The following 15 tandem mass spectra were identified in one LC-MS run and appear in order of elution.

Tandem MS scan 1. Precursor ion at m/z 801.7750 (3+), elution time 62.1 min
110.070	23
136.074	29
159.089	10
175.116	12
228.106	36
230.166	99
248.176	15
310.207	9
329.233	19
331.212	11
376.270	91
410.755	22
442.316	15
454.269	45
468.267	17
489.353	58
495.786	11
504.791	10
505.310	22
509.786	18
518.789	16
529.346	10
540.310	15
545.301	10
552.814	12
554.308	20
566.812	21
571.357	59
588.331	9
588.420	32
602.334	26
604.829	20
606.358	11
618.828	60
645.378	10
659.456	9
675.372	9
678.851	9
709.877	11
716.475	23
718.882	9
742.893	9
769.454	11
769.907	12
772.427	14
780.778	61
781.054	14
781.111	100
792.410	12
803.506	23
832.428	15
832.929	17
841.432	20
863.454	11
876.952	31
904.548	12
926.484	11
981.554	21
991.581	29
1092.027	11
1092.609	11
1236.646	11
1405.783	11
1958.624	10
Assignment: [TMT6plex]-RQAPSIATIGSTC[Carbamidomethyl]DLNLK[TMT6plex]
Estimated probability: 0.90
Other candidates: none
Peak identities: y1 at 376.27, y2 at 489.35, y9++ at 618.83, y10++ at 675.37, y4 at 716.48, b5 at 769.45, y7 at 1092.61, y9 at 1236.65

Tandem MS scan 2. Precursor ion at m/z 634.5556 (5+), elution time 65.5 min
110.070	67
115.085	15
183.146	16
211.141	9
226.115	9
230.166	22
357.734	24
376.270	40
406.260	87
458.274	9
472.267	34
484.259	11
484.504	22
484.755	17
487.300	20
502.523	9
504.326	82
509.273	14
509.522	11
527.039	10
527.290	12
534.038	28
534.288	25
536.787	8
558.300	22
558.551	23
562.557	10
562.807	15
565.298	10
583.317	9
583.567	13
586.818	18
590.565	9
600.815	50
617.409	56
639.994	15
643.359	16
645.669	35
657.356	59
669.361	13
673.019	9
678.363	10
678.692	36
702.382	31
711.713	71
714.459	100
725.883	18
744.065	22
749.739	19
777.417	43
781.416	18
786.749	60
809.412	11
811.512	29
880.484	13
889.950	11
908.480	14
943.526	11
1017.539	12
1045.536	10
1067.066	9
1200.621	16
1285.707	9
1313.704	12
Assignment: [TMT6plex]-IDRLTDEGAIHVNDRVVPQPPLQK[TMT6plex]
Estimated probability: 0.99
Other candidates: none
Peak identities: Imm-H at 110.07, internal PL-CO at 183.15, internal PL at 211.14, internal PQ at 226.12, cleaved tag at 230.17, y4++ at 357.73, y1 at 376.27, y5++ at 406.26, b2 at 458.27, b6++ at 472.27, b11+++ at 484.26, y2-NH3 at 487.30, y2 at 504.33, b7++ at 536.79, b8++ at 565.30, b9++ at 600.82, y3 at 617.41, b15+++ at 645.67, b10++ at 657.36, b16+++ at 678.69, b17+++ at 711.71, y4 at 714.46, b11++ at 725.88, b18+++ at 744.07, b19+++ at 786.75, y5 at 811.51, b14++ at 889.95, b6 at 943.53, b16++ at 1017.54, b17++ at 1067.07, b9 at 1200.62, a10 at 1285.71, b10 at 1313.70

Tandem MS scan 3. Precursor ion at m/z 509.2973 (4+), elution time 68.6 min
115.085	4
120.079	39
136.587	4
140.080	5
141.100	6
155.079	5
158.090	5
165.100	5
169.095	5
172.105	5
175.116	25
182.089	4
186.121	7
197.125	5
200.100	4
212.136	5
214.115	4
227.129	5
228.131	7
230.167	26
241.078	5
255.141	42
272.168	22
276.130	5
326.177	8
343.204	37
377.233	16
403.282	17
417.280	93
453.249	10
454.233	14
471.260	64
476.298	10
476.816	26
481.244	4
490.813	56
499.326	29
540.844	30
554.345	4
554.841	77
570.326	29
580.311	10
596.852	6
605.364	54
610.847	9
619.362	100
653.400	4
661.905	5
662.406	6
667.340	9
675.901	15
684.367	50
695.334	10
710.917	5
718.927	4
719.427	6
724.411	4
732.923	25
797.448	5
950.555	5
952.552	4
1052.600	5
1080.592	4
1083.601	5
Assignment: [TMT6plex]-FVK[TMT6plex]FQELNVQAPR
Estimated probability: 0.99
Other candidates: none
Peak identities: Imm-F at 120.08, y2++ at 136.59, internal AP-CO at 141.10, y1-NH3 at 158.09, internal AP at 169.10, y3++ at 172.11, y1 at 175.12, internal NV-CO at 186.12, internal QA at 200.10, internal NV at 214.12, internal LN at 228.13, cleaved tag at 230.17, y2-NH3 at 255.14, y2 at 272.17, internal FQ at 276.13, y3-NH3 at 326.18, y3 at 343.20, b1 at 377.23, b3++ at 417.28, y4-H2O at 453.25, y4-NH3 at 454.23, y4 at 471.26, b2 at 476.30, b4++ at 490.81, b5++ at 554.84, y5 at 570.33, b6-NH3++ at 610.85, b6++ at 619.36, y6-NH3 at 667.34, b7++ at 675.90, y6 at 684.37, b8-NH3++ at 724.41, b8++ at 732.92, y7 at 797.45

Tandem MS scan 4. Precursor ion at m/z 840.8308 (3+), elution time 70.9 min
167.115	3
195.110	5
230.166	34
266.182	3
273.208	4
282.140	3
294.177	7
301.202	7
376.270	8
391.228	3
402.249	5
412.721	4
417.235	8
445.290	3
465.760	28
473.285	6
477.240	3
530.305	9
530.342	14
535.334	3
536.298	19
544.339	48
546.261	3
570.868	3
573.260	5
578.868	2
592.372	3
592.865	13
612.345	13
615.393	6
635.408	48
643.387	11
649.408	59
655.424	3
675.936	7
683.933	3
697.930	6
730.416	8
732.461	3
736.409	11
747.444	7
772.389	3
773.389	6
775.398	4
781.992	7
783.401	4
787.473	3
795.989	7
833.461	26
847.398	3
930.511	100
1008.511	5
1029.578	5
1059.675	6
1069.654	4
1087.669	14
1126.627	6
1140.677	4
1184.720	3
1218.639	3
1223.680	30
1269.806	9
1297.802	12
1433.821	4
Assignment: [TMT6plex]-ATAGISK[TMT6plex]PLPPVPPSIC[Carbamidomethyl]K[TMT6plex]
Estimated probability: 0.99
Other candidates: none
Peak identities: internal PP-CO at 167.12, internal PP at 195.11, cleaved tag at 230.17, a1 at 273.21, internal PPS at 282.14, internal PPV at 294.18, b1 at 301.20, y1 at 376.27, internal PPVP at 391.23, b2 at 402.25, y5++ at 417.24, a3 at 445.29, y6++ at 465.76, b3 at 473.29, b4 at 530.31, b7-H2O++ at 535.33, y2 at 536.30, b7++ at 544.34, b8++ at 592.87, y9++ at 612.35, a5 at 615.39, b5 at 643.39, b9++ at 649.41, internal ISK[TMT6plex]P at 655.42, b10++ at 697.93, b6 at 730.42, y4 at 736.41, b12-NH3++ at 787.47, b12++ at 795.99, y5 at 833.46, y6 at 930.51, y7 at 1029.58, a7 at 1059.68, b7-H2O at 1069.65, b7 at 1087.67, y8 at 1126.63, b8 at 1184.72, y9 at 1223.68, a9 at 1269.81, b9 at 1297.80, y11 at 1433.82

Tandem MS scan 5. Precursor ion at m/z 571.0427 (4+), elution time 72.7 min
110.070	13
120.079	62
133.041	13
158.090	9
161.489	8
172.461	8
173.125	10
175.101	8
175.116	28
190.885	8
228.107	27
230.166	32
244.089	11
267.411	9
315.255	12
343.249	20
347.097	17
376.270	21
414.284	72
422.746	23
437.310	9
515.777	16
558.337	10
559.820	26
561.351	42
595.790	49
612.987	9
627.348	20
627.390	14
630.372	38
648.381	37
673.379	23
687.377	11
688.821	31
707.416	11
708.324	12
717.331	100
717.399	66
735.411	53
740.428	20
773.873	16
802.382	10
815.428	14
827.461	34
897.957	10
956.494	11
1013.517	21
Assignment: [TMT6plex]-LAFSSLGGEC[Carbamidomethyl]GESLAELRR
Estimated probability: 0.99
Other candidates: none
Peak identities: Imm-F at 120.08, Imm-C(cam) at 133.04, y1-NH3 at 158.09, y1 at 175.12, cleaved tag at 230.17, internal GGE at 244.09, a1 at 315.26, b1 at 343.25, internal GEC[Carbamidomethyl] at 347.10, b2 at 414.28, y7++ at 422.75, y9++ at 515.78, b3 at 561.35, y10++ at 595.79, y5-NH3 at 627.35, b4-H2O at 630.37, b4 at 648.38, y12++ at 688.82, a5 at 707.42, y13-H2O++ at 708.32, y13++ at 717.33, b5-H2O at 717.40, b5 at 735.41, y6-NH3 at 740.43, y14++ at 773.87, y7-NH3 at 827.46, y8-NH3 at 956.49, y9-NH3 at 1013.52

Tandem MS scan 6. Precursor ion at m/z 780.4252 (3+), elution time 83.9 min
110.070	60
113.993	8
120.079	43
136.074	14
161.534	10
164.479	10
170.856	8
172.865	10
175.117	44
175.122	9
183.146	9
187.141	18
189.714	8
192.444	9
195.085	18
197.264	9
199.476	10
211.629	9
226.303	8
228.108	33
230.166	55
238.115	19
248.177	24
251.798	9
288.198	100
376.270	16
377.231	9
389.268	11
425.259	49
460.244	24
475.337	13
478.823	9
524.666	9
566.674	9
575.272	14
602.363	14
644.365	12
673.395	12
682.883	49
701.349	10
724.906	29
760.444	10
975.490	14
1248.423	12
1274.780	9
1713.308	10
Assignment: [TMT6plex]-FK[TMT6plex]DLSSIDTLSVDGDIR
Estimated probability: 0.90
Other candidates: none
Peak identities: Imm-F at 120.08, y1 at 175.12, cleaved tag at 230.17, y2 at 288.20, b1 at 377.23, b3++ at 425.26, y4 at 460.24, y5 at 575.27, internal K[TMT6plex]DLS at 673.40, b8++ at 682.88, y9 at 975.49

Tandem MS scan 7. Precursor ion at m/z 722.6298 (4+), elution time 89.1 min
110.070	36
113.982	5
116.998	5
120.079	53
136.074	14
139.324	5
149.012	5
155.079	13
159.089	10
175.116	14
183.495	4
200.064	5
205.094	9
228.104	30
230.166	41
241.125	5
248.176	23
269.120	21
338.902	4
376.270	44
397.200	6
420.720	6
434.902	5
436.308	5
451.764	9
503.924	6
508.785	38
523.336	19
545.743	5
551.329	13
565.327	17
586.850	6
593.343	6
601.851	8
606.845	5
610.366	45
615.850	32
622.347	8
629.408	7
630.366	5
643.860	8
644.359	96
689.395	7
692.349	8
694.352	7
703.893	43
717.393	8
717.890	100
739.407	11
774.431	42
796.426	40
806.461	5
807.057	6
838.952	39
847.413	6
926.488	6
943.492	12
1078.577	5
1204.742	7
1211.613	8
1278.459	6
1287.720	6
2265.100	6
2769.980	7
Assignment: [TMT6plex]-GK[TMT6plex]EENLTGFLEPGNFGESFK[TMT6plex]
Estimated probability: 0.99
Other candidates: none
Peak identities: Imm-F at 120.08, internal PG at 155.08, internal GF at 205.09, cleaved tag at 230.17, internal PGN at 269.12, y1 at 376.27, internal LEPG at 397.20, b4++ at 451.76, b5++ at 508.79, y2 at 523.34, b6++ at 565.33, y3-NH3 at 593.34, b7-H2O++ at 606.85, y3 at 610.37, b7++ at 615.85, b8++ at 644.36, b9++ at 717.89, y4 at 739.41, b10++ at 774.43, y5 at 796.43, b11++ at 838.95, y6 at 943.49, y9 at 1211.61, b8 at 1287.72

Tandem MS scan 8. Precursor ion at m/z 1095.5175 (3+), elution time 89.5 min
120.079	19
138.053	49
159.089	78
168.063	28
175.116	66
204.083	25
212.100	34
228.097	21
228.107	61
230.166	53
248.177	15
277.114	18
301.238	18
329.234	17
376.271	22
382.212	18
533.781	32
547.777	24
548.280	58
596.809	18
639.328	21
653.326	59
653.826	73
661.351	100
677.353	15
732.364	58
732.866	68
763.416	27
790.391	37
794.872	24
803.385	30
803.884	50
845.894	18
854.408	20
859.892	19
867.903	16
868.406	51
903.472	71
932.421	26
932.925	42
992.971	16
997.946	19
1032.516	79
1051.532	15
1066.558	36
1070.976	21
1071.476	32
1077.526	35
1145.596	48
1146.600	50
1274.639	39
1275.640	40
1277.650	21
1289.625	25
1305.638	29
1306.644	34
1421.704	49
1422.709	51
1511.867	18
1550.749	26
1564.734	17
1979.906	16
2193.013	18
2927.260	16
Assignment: [TMT6plex]-VYRDTTEPNWNEEFEIELEGSQTLR
Estimated probability: 0.99
Other candidates: none
Peak identities: Imm-F at 120.08, Imm-W at 159.09, y1 at 175.12, internal PN at 212.10, cleaved tag at 230.17, internal EF at 277.11, a1 at 301.24, b1 at 329.23, b4++ at 382.21, b7++ at 547.78, b9++ at 653.33, b9++ 13C at 653.83, y6 at 661.35, b4 at 763.42, y7 at 790.39, b11-NH3++ at 794.87, b11++ at 803.39, b11++ 13C at 803.88, b12++ at 867.90, y8 at 903.47, b13++ at 932.42, b13++ 13C at 932.93, y9 at 1032.52, b7-NH3 at 1077.53, y10 at 1145.60, y10 13C at 1146.60, y11 at 1274.64, y11 13C at 1275.64, a9 at 1277.65, b9 at 1305.64, b9 13C at 1306.64, y12 at 1421.70, y12 13C at 1422.71, y13 at 1550.75, y16 at 1979.91

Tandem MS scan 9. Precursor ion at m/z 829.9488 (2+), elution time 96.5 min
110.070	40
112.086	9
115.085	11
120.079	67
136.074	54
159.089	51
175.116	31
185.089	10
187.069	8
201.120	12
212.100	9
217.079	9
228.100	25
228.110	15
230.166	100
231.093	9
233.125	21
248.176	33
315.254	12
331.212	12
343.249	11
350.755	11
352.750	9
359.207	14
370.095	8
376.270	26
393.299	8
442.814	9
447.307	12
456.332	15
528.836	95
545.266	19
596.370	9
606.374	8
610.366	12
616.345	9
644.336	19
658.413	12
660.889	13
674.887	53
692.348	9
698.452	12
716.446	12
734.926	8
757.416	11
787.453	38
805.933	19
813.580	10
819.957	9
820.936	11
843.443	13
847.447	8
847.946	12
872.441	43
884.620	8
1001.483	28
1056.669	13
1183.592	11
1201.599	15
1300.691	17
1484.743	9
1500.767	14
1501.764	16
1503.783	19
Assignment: [TMT6plex]-EGEVLDELSLLGR
Estimated probability: 0.99
Other candidates: none
Peak identities: Imm-R-NH3 at 112.09, y1 at 175.12, cleaved tag at 230.17, a1 at 331.21, b1 at 359.21, b3 at 545.27, b4 at 644.34, y6 at 658.41, b5 at 757.42, y7 at 787.45, precursor-H2O++ at 820.94, b6 at 872.44, b7 at 1001.48, b9-H2O at 1183.59, b9 at 1201.60, y12 at 1300.69

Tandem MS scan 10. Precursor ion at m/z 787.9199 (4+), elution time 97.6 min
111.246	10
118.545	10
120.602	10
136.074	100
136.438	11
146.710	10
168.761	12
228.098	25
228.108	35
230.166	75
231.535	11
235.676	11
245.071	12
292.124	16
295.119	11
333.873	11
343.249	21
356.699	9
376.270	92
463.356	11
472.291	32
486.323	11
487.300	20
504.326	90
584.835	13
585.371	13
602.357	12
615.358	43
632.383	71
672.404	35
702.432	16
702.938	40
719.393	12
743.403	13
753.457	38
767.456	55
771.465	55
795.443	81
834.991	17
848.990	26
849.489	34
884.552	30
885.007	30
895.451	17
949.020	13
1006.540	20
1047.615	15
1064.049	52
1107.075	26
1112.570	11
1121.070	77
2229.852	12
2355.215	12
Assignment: [TMT6plex]-LELSVLYK[TMT6plex]EYAEDDNIYQQK[TMT6plex]
Estimated probability: 0.99
Other candidates: none
Peak identities: Imm-Y at 136.07, cleaved tag at 230.17, internal ED at 245.07, internal YQ at 292.12, b1 at 343.25, y1 at 376.27, b2 at 472.29, y2-NH3 at 487.30, y2 at 504.33, b3 at 585.37, y3-NH3 at 615.36, y3 at 632.38, b4 at 672.40, b8++ at 702.94, b5-H2O at 753.46, b9++ at 767.46, b5 at 771.47, y4 at 795.44, b10++ at 848.99, b10++ 13C at 849.49, b6 at 884.55, b12++ at 949.02, b13++ at 1006.54, b7 at 1047.62, b14++ at 1064.05, b15++ at 1121.07

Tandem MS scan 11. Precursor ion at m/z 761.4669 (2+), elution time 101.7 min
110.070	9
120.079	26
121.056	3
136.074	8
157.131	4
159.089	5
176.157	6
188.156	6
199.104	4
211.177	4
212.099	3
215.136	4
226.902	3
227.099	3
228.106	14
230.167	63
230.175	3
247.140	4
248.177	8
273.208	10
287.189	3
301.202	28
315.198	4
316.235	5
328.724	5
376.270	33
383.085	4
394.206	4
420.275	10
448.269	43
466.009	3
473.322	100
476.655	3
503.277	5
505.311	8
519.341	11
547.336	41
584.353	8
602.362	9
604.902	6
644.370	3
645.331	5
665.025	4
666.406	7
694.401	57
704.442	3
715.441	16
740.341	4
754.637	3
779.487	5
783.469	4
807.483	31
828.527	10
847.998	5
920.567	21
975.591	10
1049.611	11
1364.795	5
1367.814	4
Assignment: [TMT6plex]-AFVFILEPK[TMT6plex]
Estimated probability: 0.99
Other candidates: none
Peak identities: Imm-F at 120.08, internal EP-CO at 199.10, internal EP at 227.10, cleaved tag at 230.17, internal FV at 247.14, a1 at 273.21, b1 at 301.20, y1 at 376.27, internal FVF at 394.21, a2 at 420.28, b2 at 448.27, y2 at 473.32, internal FILE at 503.28, a3 at 519.34, b3 at 547.34, y3-H2O at 584.35, y3 at 602.36, a4 at 666.41, b4 at 694.40, y4 at 715.44, a5 at 779.49, b5 at 807.48, y5 at 828.53, b6 at 920.57, y6 at 975.59, b7 at 1049.61

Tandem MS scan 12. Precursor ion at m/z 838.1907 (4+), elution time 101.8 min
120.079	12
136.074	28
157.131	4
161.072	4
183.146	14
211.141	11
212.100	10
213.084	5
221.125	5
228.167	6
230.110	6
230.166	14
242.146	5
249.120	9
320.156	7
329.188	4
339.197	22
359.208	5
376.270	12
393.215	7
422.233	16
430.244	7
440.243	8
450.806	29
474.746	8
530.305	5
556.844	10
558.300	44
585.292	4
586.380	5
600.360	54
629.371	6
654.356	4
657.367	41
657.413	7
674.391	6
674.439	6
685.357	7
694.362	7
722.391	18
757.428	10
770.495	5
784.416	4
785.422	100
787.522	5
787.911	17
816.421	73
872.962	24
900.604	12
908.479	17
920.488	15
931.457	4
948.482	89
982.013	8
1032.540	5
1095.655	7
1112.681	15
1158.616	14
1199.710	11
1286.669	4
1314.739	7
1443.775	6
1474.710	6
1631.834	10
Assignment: [TMT6plex]-EAQVQYPLQTFAIGMEDSPDLLAARK[TMT6plex]
Estimated probability: 0.99
Other candidates: none
Peak identities: Imm-F at 120.08, Imm-Y at 136.07, internal PL-CO at 183.15, internal PL at 211.14, internal QT-H2O at 212.10, internal PD at 213.08, internal TF-CO at 221.13, internal QT at 230.11, cleaved tag at 230.17, internal LQ at 242.15, internal TF at 249.12, internal TFA at 320.16, internal PLQ at 339.20, b1 at 359.21, y1 at 376.27, b2 at 430.24, internal PLQT at 440.24, y6++ at 450.81, a3 at 530.31, y8++ at 556.84, b3 at 558.30, y3-NH3 at 586.38, y9++ at 600.36, a4 at 629.37, b4 at 657.37, y4-NH3 at 657.41, y4 at 674.44, y11++ at 722.39, a5 at 757.43, y5-NH3 at 770.50, b5 at 785.42, y5 at 787.52, y12++ at 787.91, y13++ at 816.42, y14++ at 872.96, y6 at 900.60, y15++ at 908.48, a6 at 920.49, b6-NH3 at 931.46, b6 at 948.48, y16++ at 982.01, y17++ at 1032.54, y8-NH3 at 1095.66, y8 at 1112.68, b8 at 1158.62, y9 at 1199.71, b9 at 1286.67, y10 at 1314.74, y11 at 1443.78, y13 at 1631.83

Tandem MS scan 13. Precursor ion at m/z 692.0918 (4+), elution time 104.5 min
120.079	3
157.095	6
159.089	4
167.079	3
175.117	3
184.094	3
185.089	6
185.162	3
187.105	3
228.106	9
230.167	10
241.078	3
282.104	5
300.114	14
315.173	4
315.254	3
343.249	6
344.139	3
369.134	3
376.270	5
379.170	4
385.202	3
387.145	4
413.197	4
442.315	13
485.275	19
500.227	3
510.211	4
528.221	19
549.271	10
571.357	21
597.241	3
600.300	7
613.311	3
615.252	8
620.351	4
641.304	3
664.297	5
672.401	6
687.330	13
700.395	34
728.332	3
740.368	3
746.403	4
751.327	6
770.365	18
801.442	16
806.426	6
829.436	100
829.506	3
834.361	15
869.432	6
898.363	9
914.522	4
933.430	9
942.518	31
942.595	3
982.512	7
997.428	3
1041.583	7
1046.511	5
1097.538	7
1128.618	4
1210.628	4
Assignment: [TMT6plex]-LVEEEIVSPSDLDLVM[Oxidation]SDGLGM[Oxidation]R
Estimated probability: 0.99
Other candidates: none
Peak identities: internal SP-CO at 157.10, internal SP-H2O at 167.08, y1 at 175.12, internal SP at 185.09, internal VS at 187.11, cleaved tag at 230.17, internal PSD-H2O at 282.10, internal PSD at 300.11, y3-CH4SO at 315.17, a1 at 315.25, b1 at 343.25, internal DLD at 344.14, y3 at 379.17, internal SPSD at 387.15, internal PSDL at 413.20, b2 at 442.32, y5-CH4SO at 485.28, internal PSDLD at 528.22, y5 at 549.27, b3 at 571.36, y6-CH4SO at 600.30, internal PSDLDL at 641.30, y6 at 664.30, a4 at 672.40, y7-CH4SO at 687.33, b4 at 700.40, y7 at 751.33, a5 at 801.44, b5 at 829.44, y8-CH4SO at 834.36, y8 at 898.36, a6 at 914.52, y9-CH4SO at 933.43, b6 at 942.52, y9 at 997.43, b7 at 1041.58, y10-CH4SO at 1046.51, b8 at 1128.62

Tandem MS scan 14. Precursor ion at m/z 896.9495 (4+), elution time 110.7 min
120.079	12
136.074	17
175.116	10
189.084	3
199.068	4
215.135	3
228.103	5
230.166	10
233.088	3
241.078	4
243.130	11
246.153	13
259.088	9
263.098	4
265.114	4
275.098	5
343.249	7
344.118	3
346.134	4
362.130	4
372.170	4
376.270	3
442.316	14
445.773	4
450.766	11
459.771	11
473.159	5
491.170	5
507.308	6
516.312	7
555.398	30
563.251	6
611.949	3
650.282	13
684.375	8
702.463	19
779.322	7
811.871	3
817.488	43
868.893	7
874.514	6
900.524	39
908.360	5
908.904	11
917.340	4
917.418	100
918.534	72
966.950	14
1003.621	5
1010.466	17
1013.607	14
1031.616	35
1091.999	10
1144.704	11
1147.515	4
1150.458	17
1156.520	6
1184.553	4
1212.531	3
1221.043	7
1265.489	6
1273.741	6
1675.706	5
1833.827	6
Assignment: [TMT6plex]-IVLFDTLLEEYSVPNK[TMT6plex]DNQEESGMEAR
Estimated probability: 0.99
Other candidates: none
Peak identities: Imm-F at 120.08, Imm-Y at 136.07, y1 at 175.12, internal TL at 215.14, cleaved tag at 230.17, internal EE-H2O at 241.08, internal LE at 243.13, y2 at 246.15, internal EE at 259.09, internal FD at 263.10, b1 at 343.25, internal LEE at 372.17, b2 at 442.32, b3 at 555.40, y5 at 563.25, y14+++ at 611.95, y6 at 650.28, internal PNK[TMT6plex]D at 684.38, b4 at 702.46, y7 at 779.32, y12++ at 811.87, b5 at 817.49, y13++ at 868.89, b6-H2O at 900.52, y8 at 908.36, y14-NH3++ at 908.90, y14++ at 917.42, b6 at 918.53, y15++ at 966.95, a7 at 1003.62, y16++ at 1010.47, b7-H2O at 1013.61, b7 at 1031.62, y17++ at 1092.00, b8 at 1144.70, y18-H2O++ at 1147.52, y10 at 1150.46, y18++ at 1156.52, y19-NH3++ at 1212.53, y19++ at 1221.04, y11 at 1265.49, b9 at 1273.74, y14 at 1833.83

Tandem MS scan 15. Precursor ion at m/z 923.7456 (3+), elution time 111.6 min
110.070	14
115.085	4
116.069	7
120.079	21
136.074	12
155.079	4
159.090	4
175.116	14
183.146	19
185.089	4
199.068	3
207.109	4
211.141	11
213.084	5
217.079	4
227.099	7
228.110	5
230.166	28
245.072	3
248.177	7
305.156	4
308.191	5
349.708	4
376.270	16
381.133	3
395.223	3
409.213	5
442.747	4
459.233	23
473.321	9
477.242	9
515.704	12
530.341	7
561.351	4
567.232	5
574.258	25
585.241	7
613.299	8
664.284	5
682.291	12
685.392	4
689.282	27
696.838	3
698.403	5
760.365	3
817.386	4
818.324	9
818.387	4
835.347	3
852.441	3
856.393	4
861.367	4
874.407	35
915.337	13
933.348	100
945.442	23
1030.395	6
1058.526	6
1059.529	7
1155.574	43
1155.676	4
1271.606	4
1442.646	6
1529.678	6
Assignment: [TMT6plex]-GGDDDEDPPLSGDDPLAGGFGFSFR
Estimated probability: 0.99
Other candidates: none
Peak identities: Imm-F at 120.08, y1 at 175.12, internal PL-CO at 183.15, internal DP-CO at 185.09, internal PL at 211.14, internal DP at 213.08, internal DE-CO at 217.08, cleaved tag at 230.17, internal DE at 245.07, y2-NH3 at 305.16, internal PPL at 308.19, internal PPLS at 395.22, y3 at 409.21, b3 at 459.23, b4 at 574.26, internal PLSGDD at 585.24, y5 at 613.30, b5 at 689.28, y6 at 760.37, y7 at 817.39, b6 at 818.32, y8-H2O at 856.39, y8 at 874.41, b7-H2O at 915.34, b7 at 933.35, y9 at 945.44, b8 at 1030.40, y10 at 1058.53, y10 13C at 1059.53, y11 at 1155.57, y14 at 1442.65, y15 at 1529.68

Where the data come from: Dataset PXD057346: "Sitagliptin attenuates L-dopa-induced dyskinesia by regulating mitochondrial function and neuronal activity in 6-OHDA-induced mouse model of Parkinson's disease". The sample under study is from Mus musculus. Experimental condition: run type: fraction series; material: striatum; mixed conditions: vehicle + L-dopa and sitagliptin + L-dopa; fraction: fraction 05. Protease for the digest: trypsin. Which instrument and fragmentation? Orbitrap Exploris 240 and HCD.